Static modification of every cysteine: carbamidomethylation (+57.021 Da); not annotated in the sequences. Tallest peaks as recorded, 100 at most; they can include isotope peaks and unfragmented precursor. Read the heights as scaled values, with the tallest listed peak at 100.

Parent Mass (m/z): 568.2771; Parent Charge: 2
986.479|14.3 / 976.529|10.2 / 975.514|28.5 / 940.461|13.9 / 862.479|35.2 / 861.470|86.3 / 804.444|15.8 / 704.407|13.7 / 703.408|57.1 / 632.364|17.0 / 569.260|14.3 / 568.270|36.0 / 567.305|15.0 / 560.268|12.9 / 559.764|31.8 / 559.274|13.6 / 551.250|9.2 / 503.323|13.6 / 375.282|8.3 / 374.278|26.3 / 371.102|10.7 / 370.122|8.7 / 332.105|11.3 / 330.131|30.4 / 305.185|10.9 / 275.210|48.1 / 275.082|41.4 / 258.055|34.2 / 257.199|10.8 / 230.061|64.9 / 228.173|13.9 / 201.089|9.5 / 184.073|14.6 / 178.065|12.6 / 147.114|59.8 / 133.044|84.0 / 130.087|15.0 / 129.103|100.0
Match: CNGTAEEVKK, 0.99
Mods: only the fixed ones; Formula: C45H78N14O18S; Calculated mass: 1134.5339 Da; Matched intensity: 78%; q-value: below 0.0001; Taxon: Arabidopsis thaliana; Residues whose order the peaks leave open: none
Matched peaks: 129.103 y1-H2O; 861.470 y8; 133.044 a1; 147.114 y1; 703.408 y6; 275.210 y2; 275.082 b2; 862.479 y8 M+1; 258.055 b2-NH3; 559.764 precursor-NH3^2; 330.131 internal AEE; 975.514 y9; 374.278 y3; 632.364 y5; 804.444 y7; 130.087 y1-NH3; 228.173 internal VK; 704.407 y6 M+1; 503.323 y4; 559.274 precursor-H2O^2; 560.268 precursor-NH3^2 M+1; 332.105 b3; 257.199 y2-H2O; 201.089 internal AE; 375.282 y3 M+1

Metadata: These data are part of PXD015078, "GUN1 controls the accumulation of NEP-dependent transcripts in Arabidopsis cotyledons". The biological material was derived from Arabidopsis thaliana. Conditions of this sample: strain: Col-0; genotype: wild type; material: seedlings (cotyledons); treatment: lincomycin; time: 6 days after sowing; extract: soluble protein fraction. enzyme=trypsin. Mass spectrometer used: Q Exactive.